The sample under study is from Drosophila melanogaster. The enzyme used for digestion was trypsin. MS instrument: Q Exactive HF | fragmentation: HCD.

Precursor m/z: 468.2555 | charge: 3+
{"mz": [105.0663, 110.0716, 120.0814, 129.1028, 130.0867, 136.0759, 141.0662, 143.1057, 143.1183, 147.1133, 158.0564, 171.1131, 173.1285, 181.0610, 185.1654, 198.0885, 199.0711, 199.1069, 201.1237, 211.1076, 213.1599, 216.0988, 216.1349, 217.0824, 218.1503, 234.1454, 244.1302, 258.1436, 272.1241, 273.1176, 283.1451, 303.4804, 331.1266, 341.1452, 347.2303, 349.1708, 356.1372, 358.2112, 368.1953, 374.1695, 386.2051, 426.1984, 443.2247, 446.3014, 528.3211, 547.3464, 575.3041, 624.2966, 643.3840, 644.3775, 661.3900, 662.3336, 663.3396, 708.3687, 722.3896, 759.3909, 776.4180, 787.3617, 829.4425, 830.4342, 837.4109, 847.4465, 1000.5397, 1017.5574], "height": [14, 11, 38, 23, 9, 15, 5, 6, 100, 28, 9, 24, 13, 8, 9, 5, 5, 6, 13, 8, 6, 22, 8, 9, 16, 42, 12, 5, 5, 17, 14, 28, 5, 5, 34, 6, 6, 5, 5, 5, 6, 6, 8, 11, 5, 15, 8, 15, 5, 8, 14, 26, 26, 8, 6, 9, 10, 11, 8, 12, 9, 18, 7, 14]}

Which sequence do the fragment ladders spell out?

The precursor is at m/z 468.2555, its charge is 3+, and its neutral mass is 1401.745 Da.

y series read C-terminus first; origin at water plus a proton (19.018):
y1 147.1133: +128.0955 = K
y2 234.1454: +87.0321 = S
y3 347.2303: +113.0849 = L/I
y4 446.3014: +99.0711 = V
y5 547.3464: +101.0450 = T
y6 661.3900: +114.0436 = N
y7 776.4180: +115.0280 = D
y8 847.4465: +71.0285 = A
y10 1017.5574: +170.1109 = a gap that may be A + V, or G + L/I (this step gives no order)
MH+ - last y ion: 385.19 = a gap (residues unknown)

For the b series, read from the N-terminus and start from a proton (1.007):
b2 171.1131: +170.1058 = a gap that may be A + V, or G + L/I (this step gives no order)
b3 258.1436: +87.0305 = S
b4 386.2051: +128.0615 = Q
b5 443.2247: +57.0196 = G

From b 443.2247, y 847.4465 and the neutral mass: 113.09 = L/I

So far the sequence reads [170.1058]SQGLADNTVLSK, with masses in place of the unread parts. Leu and Ile weigh the same, so both are written L.

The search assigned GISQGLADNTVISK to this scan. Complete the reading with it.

The gap of 170.1058 is GI, calculated 170.106.
Its calculated mass is 1401.746 Da, and the precursor gives 1401.745.

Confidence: 99%
Annotation: 147.1133 [y1]; 234.1454 [y2]; 347.2303 [y3]; 446.3014 [y4]; 547.3464 [y5]; 661.3900 [y6]; 776.4180 [y7]; 847.4465 [y8]; 1017.5574 [y10]; 171.1131 [b2]; 258.1436 [b3]; 386.2051 [b4]; 443.2247 [b5]; 129.1028 [y1-H2O]; 130.0867 [y1-NH3]; 216.1349 [y2-H2O]; 643.3840 [y6-H2O]; 759.3909 [y7-NH3]; 829.4425 [y8-H2O]; 830.4342 [y8-NH3]; 1000.5397 [y10-NH3]; 368.1953 [b4-H2O]; 426.1984 [b5-NH3]; 143.1183 [a2]; 358.2112 [a4]; 173.1285 [int(IS-CO)]; 185.1654 [int(VI-CO)]; 198.0885 [int(SQ-H2O)]; 201.1237 [int(IS)]; 213.1599 [int(VI)]; 216.0988 [int(SQ)]; 273.1176 [int(SQG)]; 331.1266 [int(DNT)]